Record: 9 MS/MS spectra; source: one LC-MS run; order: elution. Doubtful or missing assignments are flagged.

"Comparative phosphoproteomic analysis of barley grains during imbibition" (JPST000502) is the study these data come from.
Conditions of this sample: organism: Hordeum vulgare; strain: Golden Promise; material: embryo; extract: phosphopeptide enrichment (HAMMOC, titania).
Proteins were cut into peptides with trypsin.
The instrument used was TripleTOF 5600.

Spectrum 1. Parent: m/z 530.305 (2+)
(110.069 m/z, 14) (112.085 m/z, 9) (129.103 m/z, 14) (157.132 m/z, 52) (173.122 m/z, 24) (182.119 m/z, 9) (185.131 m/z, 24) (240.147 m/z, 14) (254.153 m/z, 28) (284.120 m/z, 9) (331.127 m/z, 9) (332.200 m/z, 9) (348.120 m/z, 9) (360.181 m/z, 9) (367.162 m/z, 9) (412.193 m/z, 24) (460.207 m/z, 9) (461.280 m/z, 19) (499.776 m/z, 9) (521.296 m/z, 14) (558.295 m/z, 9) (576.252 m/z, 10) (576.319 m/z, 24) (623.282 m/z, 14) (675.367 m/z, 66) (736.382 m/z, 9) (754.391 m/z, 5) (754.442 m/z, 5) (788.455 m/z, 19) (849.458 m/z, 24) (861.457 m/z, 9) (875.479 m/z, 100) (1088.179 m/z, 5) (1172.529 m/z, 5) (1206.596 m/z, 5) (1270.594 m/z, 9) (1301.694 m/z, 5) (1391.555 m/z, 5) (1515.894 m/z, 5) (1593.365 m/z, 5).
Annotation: 461.280 = y4 | 675.367 = y6 +VD | 788.455 = y7 +L | 875.479 = y8 +S | 185.131 = b2 +AL | 129.103 = y1-H2O | 558.295 = y5-H2O | 254.153 = b3-H2O | 157.132 = a2 | 521.296 = p-H2O++ | 331.127 = internal-DSQ
Shortlist: {"ALSLVDSQVK": "highly likely"}
Bond coverage: 4 of 9
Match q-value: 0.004
Residues whose order the peaks leave open: A1-L2, V5-D6, S7-K10

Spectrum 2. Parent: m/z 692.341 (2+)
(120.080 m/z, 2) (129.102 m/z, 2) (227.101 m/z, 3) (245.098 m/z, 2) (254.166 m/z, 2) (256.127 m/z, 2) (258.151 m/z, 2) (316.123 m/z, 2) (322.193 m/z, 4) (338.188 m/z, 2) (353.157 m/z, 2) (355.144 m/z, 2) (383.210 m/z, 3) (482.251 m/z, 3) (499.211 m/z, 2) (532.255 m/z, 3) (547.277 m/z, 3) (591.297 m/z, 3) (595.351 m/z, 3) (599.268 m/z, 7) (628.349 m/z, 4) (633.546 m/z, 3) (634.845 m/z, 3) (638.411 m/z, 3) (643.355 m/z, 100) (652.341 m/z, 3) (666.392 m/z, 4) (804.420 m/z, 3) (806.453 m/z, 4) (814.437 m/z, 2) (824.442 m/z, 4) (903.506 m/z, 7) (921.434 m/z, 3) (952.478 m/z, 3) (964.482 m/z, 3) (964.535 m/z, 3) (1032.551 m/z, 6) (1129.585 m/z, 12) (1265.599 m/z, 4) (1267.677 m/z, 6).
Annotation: 322.193 = y2 +FR | 254.166 = b2 +RP | 383.210 = b3 +E | 666.392 = b6 +VLA | 903.506 = y9-H3PO4 | 1032.551 = y10-H3PO4 | 806.453 = b8-H3PO4 | 964.535 = b10-H3PO4 | 638.411 = a6 | 643.355 = p-H3PO4++ | 120.080 = immonium F
Shortlist: {"RPEVLAAS(+79.97)ASFR": "about even", "RPEVLAASAS(+79.97)FR": "less likely"}
The site of the modification is ambiguous.

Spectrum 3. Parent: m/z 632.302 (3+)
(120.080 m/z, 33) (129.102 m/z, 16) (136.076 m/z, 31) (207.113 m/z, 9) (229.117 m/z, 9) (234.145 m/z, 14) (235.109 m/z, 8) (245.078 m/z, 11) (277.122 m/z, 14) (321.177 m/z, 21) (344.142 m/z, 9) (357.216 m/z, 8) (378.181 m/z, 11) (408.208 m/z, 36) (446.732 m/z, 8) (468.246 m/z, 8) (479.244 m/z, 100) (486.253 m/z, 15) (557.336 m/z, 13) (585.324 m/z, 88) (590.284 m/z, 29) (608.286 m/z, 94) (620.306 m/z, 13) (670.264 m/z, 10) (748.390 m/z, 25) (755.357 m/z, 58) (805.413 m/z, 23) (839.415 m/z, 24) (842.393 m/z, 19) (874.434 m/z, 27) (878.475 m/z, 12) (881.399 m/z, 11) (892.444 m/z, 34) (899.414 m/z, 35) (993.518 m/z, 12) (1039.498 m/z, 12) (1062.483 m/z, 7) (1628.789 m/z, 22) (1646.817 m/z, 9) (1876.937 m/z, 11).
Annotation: nothing assigned
Shortlist: no peptide assigned

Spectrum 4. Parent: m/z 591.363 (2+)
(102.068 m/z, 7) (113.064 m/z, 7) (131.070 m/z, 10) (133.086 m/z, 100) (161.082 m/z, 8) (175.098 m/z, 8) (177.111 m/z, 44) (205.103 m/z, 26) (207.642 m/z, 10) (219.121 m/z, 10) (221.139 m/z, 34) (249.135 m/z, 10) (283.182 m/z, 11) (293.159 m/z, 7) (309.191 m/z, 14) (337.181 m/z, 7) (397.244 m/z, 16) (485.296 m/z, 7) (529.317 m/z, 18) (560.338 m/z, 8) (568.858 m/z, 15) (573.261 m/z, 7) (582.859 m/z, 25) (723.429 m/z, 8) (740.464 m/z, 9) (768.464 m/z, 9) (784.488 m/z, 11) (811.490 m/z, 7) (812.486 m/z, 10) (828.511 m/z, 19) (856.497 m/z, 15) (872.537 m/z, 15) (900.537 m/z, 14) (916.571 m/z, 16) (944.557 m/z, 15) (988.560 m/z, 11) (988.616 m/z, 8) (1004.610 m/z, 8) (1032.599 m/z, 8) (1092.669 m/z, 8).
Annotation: 740.464 = b7 | 811.490 = b8 +A | 723.429 = b7-NH3 | 397.244 = b8-H2O++ | 582.859 = p-NH3++
Shortlist: {"TLRARAAAVPR": "about even"}

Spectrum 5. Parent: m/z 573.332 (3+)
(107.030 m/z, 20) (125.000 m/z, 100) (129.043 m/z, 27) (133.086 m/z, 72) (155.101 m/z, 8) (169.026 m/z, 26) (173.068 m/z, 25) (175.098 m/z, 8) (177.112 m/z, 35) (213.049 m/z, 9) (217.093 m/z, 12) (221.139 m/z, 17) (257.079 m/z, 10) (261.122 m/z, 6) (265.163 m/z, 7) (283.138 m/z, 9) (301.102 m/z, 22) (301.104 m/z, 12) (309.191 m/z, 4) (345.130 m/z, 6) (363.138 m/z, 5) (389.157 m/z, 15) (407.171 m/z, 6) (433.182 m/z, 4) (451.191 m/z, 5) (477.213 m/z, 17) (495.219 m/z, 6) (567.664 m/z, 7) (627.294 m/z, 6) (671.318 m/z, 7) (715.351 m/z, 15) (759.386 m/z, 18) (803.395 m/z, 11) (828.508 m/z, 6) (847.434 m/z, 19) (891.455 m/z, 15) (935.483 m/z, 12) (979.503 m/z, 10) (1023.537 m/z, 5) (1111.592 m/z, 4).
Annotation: nothing assigned
Shortlist: no peptide assigned

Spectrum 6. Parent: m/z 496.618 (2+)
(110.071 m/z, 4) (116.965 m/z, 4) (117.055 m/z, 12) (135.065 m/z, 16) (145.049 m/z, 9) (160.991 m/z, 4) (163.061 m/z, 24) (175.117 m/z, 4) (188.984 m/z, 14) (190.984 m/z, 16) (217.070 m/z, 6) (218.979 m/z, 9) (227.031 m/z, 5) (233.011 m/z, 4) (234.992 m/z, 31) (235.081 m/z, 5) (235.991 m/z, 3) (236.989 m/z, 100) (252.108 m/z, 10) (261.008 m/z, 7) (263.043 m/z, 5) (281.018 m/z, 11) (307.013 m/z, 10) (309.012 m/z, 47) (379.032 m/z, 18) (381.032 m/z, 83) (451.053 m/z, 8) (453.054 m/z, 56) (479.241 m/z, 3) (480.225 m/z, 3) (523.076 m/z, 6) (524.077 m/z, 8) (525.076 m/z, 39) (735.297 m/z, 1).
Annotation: nothing assigned
Shortlist: not identified

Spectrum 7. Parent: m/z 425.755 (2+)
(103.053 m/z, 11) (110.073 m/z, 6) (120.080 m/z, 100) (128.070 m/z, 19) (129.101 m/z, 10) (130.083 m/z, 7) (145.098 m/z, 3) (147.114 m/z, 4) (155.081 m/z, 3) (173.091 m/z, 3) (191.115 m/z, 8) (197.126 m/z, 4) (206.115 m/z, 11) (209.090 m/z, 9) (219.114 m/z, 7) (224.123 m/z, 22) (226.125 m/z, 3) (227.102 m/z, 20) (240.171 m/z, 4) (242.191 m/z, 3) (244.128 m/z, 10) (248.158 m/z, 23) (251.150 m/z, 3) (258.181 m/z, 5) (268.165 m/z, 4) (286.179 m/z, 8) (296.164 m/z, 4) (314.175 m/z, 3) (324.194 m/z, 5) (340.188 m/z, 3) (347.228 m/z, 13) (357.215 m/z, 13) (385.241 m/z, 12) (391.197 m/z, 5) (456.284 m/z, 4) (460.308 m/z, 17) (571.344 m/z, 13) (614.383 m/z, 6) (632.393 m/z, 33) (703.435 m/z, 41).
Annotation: 147.114 = y1 +K | 347.228 = y3 +SL | 242.191 = b2 +LK | 357.215 = b3 +D | 296.164 = b5++ +FS | 129.101 = y1-H2O | 340.188 = b3-NH3 | 244.128 = b4-NH3++ | 391.197 = internal-KDF | 120.080 = immonium F
Shortlist: {"LKDFSLK": "less likely", "KDFISLK": "less likely"}
The evidence is split between these peptides.

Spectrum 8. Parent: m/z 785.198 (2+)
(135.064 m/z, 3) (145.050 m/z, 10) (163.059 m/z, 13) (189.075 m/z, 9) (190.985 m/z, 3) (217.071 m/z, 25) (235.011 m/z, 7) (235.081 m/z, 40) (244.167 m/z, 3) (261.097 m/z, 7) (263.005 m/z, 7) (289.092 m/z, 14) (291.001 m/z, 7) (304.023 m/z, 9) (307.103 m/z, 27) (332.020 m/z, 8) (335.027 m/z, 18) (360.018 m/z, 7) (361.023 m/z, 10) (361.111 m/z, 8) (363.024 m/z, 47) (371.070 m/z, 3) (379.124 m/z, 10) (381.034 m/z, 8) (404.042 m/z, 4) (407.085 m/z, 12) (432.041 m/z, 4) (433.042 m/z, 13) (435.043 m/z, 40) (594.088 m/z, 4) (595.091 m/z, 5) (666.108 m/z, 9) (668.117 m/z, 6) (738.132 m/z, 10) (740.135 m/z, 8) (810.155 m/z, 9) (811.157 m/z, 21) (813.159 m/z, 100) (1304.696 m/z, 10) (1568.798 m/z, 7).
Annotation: nothing assigned
Shortlist: unassigned

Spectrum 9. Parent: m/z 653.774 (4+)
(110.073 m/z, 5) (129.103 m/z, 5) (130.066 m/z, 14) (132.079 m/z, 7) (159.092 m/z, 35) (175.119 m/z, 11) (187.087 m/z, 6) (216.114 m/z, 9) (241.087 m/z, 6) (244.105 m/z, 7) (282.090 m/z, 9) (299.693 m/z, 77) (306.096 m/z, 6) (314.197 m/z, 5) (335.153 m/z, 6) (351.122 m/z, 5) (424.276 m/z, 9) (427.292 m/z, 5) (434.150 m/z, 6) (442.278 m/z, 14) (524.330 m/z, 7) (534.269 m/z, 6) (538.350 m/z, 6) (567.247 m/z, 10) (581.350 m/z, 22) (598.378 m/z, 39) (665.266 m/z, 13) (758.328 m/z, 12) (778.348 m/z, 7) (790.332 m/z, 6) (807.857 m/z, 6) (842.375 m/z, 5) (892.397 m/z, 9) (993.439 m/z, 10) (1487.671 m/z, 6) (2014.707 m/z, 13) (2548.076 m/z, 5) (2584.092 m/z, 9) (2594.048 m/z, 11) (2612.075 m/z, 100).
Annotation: nothing assigned
Shortlist: none found